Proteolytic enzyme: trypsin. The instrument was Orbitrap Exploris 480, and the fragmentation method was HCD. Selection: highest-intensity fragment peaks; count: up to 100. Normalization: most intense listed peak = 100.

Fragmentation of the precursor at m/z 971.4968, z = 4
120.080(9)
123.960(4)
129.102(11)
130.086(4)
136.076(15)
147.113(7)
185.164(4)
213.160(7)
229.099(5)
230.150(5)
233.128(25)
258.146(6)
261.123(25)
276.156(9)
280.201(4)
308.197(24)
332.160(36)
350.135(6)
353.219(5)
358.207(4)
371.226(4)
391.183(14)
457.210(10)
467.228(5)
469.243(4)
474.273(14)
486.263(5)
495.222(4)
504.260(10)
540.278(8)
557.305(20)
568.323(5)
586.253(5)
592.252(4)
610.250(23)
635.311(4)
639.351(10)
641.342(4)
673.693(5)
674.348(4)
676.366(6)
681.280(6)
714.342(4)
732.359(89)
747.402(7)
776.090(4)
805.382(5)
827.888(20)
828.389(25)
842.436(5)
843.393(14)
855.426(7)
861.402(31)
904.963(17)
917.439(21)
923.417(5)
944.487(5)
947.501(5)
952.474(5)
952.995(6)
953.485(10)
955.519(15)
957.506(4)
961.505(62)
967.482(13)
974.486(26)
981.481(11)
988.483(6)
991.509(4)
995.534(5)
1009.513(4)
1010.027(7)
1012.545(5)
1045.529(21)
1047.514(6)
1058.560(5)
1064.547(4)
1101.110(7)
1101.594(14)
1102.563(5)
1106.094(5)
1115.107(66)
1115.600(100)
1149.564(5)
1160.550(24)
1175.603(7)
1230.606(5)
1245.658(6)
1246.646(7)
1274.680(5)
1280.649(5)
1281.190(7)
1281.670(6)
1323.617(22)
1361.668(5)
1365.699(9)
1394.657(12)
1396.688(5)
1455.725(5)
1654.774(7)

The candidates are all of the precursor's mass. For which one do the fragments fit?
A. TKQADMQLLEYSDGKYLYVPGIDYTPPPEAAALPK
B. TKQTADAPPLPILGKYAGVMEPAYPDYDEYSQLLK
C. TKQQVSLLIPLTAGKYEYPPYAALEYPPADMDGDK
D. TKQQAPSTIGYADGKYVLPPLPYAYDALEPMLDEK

The peptide is TKQQAPSTIGYADGKYVLPPLPYAYDALEPMLDEK (D). Matches among the b and y ions: 5 for A, 3 for B, 5 for C and 34 for D.

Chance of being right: 99%
Fragment matches: 147.113 = y1 | 276.156 = y2 | 391.183 = y3 | 504.260 = y4 | 635.311 = y5 | 732.359 = y6 | 861.402 = y7 | 974.486 = y8 | 1045.529 = y9 | 1160.550 = y10 | 1323.617 = y11 | 1394.657 = y12 | 1654.774 = y14 | 827.888 = y14²⁺ | 981.481 = y17²⁺ | 230.150 = b2 | 358.207 = b3 | 486.263 = b4 | 557.305 = b5 | 842.436 = b8 | 955.519 = b9 | 1012.545 = b10 | 1175.603 = b11 | 1246.646 = b12 | 1361.668 = b13 | 855.426 = b16²⁺ | 904.963 = b17²⁺ | 961.505 = b18²⁺ | 641.342 = b18³⁺ | 1010.027 = b19²⁺ | 673.693 = b19³⁺ | 1058.560 = b20²⁺ | 1115.107 = b21²⁺ | 776.090 = b22³⁺ | 129.102 = y1-H2O | 130.086 = y1-NH3 | 258.146 = y2-H2O | 714.342 = y6-H2O | 843.393 = y7-H2O | 1455.725 = y26-H2O²⁺ | 469.243 = b4-NH3 | 540.278 = b5-NH3 | 952.995 = b18-NH3²⁺ | 1106.094 = b21-H2O²⁺ | 185.164 = internal VL-CO | 213.160 = internal VL | 229.099 = internal PM | 233.128 = internal PY-CO | 261.123 = internal PY | 308.197 = internal LPP | 332.160 = internal PYA | 350.135 = internal YAD | 457.210 = internal PMLD | 495.222 = internal PYAY | 586.253 = internal PMLDE | 610.250 = internal PYAYD | 639.351 = internal PPLPYA | 136.076 = Y immonium | 828.389 = y14²⁺ isotope | 1115.600 = b21²⁺ isotope